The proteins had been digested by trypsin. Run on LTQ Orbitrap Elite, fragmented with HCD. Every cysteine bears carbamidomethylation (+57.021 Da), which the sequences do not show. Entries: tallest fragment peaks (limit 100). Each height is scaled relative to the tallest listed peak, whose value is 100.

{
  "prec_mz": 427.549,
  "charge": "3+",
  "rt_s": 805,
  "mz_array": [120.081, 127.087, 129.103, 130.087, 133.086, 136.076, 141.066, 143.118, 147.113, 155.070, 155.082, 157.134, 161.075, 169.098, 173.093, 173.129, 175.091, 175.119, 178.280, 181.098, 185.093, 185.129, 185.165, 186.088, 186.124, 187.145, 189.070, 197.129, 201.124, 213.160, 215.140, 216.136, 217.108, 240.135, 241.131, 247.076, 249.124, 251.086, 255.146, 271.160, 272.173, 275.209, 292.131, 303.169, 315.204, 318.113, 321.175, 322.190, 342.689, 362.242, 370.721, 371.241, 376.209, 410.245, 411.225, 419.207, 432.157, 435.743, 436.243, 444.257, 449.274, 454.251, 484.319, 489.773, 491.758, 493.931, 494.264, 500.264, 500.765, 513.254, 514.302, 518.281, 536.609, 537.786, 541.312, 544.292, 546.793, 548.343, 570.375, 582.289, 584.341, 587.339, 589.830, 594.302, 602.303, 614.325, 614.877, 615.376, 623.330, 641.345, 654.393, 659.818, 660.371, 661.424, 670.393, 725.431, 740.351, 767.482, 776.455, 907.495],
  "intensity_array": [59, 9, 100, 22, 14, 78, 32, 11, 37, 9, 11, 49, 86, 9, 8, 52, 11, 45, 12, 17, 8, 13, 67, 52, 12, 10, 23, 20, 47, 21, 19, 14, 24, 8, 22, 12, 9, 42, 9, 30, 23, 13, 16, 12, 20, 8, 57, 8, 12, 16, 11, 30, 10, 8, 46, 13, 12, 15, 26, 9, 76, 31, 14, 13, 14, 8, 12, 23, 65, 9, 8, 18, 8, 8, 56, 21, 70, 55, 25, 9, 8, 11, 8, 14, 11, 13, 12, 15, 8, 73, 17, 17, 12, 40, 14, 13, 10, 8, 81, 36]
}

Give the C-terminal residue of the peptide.
Lysine (K)

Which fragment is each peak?
ion	m/z
y1 +K	147.11
y2 +K	275.21
y3 +S	362.24
y4 +S	449.27
y5 +V	548.34
y6 +L	661.42
y7 +D	776.46
y8 +M	907.50
y8++	454.25
y9++ +A	489.77
y10++ +G	518.28
y11++ +G	546.79
b2 +GM	189.07
y1-H2O	129.10
y1-NH3	130.09
y4-H2O++	216.14
y11-H2O++	537.79
a2	161.08
internal-GGA	186.09
internal-SSK	303.17
internal-AMD	318.11

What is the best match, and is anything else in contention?
GMGGAMDLVSSKK, almost certain, 99%